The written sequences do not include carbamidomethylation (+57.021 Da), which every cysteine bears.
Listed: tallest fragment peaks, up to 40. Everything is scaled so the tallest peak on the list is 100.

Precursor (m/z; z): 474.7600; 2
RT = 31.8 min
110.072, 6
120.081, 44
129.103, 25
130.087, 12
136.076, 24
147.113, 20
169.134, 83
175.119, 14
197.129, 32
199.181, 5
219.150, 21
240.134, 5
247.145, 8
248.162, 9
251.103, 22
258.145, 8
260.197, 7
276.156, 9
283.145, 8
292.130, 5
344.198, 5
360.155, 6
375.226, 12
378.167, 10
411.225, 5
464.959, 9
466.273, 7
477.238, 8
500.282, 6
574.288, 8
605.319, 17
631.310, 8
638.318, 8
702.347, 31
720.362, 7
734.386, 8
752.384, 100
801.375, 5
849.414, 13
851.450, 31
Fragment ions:
y1 +K	147.113
y2 +E	276.156
y3 +V	375.226
y5 +TE	605.319
y6 +F	752.384
y7 +V	851.450
b2 +PV	197.129
b3 +F	344.198
b5 +TE	574.288
y1-H2O	129.103
y1-NH3	130.087
y2-H2O	258.145
a2	169.134
internal VF-CO	219.150
internal VF	247.145
internal FTE-H2O	360.155
internal FTE	378.167
internal VFTE	477.238
imm F	120.081
Leading candidate: PVFTEVEK [fairly high, 90%]
Modifications: none; Matched intensity: 68%; Backbone bonds with an ion: 6 of 7; Source protein: Small RNA 2'-O-methyltransferase (HENMT1, Q5T8I9); Location: 316-323

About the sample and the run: Biological source: Homo sapiens. The technique used to fragment the peptides was HCD.